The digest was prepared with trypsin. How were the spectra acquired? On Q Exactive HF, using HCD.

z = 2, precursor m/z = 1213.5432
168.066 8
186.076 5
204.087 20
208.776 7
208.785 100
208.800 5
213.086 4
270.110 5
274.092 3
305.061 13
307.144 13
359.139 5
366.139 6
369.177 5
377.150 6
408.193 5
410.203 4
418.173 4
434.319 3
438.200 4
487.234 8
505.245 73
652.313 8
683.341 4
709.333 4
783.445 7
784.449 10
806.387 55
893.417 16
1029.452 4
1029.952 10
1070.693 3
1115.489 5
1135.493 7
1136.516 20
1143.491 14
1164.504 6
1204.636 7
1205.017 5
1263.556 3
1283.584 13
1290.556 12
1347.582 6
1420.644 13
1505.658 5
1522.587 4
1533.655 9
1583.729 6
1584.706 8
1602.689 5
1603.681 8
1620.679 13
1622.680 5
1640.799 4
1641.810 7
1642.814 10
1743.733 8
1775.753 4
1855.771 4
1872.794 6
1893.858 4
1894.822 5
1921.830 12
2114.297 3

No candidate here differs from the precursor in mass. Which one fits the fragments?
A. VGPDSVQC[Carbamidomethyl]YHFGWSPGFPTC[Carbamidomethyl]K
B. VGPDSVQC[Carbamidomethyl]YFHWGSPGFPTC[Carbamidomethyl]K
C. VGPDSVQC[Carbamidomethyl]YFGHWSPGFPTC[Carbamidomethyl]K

It's A: VGPDSVQC[Carbamidomethyl]YHFGWSPGFPTC[Carbamidomethyl]K.

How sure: firm, 99%
Peak identities:
ion	m/z
internal PD	213.086
internal GPD	270.110
y2	307.144
internal PTC[Carbamidomethyl]	359.139
b4	369.177
y3	408.193
b5-H2O	438.200
y4-H2O	487.234
y4	505.245
y5	652.313
b7	683.341
y6	709.333
y7	806.387
y8	893.417
y17²⁺	1029.452
y17²⁺ 13C	1029.952
a10	1115.489
y19²⁺	1135.493
y10	1136.516
b10	1143.491
prec-NH3²⁺	1205.017
y11	1283.584
b11	1290.556
b12	1347.582
y12	1420.644
a13	1505.658
b13	1533.655
b14-H2O	1602.689
b14-NH3	1603.681
b14	1620.679
y14	1743.733
b17	1921.830